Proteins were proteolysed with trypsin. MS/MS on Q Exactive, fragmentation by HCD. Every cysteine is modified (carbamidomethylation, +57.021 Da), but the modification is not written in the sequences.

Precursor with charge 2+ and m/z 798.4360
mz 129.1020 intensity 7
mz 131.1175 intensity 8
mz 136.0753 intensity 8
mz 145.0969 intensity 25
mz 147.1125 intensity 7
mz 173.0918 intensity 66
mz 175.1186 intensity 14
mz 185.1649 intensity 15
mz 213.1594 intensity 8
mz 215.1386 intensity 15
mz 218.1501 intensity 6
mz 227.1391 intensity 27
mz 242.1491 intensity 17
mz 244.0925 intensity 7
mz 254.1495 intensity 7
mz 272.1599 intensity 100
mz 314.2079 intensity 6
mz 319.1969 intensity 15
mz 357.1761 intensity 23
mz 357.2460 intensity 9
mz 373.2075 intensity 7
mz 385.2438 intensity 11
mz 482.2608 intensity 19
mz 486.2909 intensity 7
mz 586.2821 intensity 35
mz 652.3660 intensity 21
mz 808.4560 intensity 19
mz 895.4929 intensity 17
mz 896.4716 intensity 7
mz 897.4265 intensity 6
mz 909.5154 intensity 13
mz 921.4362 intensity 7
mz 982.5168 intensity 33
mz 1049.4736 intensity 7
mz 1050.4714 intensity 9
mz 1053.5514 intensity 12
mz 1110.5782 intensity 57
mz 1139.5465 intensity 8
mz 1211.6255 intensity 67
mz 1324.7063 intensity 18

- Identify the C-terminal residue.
  K (lysine).

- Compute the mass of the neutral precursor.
  Neutral mass = 2 × (m/z − 1.00728) = 1594.857 Da.

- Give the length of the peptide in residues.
  17 residues in total.

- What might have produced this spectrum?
  TAVITGASSGVGLYTAK (confidence 99%)

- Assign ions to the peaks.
  129.10	y1-H2O
136.08	imm(Y)
145.10	a2
147.11	y1
173.09	b2
185.16	VI-CO internal
213.16	VI internal
215.14	IT internal
218.15	y2
254.15	b3-H2O
272.16	b3
314.21	VIT internal
319.20	y3
357.25	a4
385.24	b4
482.26	y4
486.29	b5
652.37	y6
808.46	y8
895.49	y9
982.52	y10
1053.55	y11
1110.58	y12
1211.63	y13
1324.71	y14

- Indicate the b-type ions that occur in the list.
  b2, b3, b4 and b5.

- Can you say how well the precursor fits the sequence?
  Calculated m/z: 798.4356; error: +0.5 ppm.

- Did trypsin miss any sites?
  No, none.

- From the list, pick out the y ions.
  y1, y2, y3, y4, y6, y8, y9, y10, y11, y12, y13 and y14.